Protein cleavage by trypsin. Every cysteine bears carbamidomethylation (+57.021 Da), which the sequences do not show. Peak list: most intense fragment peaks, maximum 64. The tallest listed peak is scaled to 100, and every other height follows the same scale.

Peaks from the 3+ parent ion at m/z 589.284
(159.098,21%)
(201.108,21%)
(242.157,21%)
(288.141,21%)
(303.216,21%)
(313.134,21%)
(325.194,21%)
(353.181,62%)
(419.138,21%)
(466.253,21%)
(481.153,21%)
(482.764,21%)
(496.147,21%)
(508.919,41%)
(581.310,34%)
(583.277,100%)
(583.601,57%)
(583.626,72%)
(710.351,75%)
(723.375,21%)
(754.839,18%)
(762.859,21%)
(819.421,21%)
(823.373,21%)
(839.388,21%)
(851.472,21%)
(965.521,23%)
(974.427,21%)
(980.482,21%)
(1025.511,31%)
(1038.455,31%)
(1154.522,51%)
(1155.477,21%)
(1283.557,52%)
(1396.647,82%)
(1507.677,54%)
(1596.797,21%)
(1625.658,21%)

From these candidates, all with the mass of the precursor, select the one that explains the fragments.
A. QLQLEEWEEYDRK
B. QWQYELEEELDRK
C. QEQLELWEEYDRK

A
b and y ions matched in the spectrum: 8 for A, 1 for B and 4 for C.

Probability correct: 99%
Identified fragments: 303.216: y(2); 581.310: y(4); 710.351: y(5); 839.388: y(6); 1154.522: y(8); 1283.557: y(9); 1396.647: y(10); 762.859: y(11)^2; 1507.677: y(11)-NH3; 353.181: b(3)-NH3; 723.375: b(6)-H2O; 583.277: p-H2O^3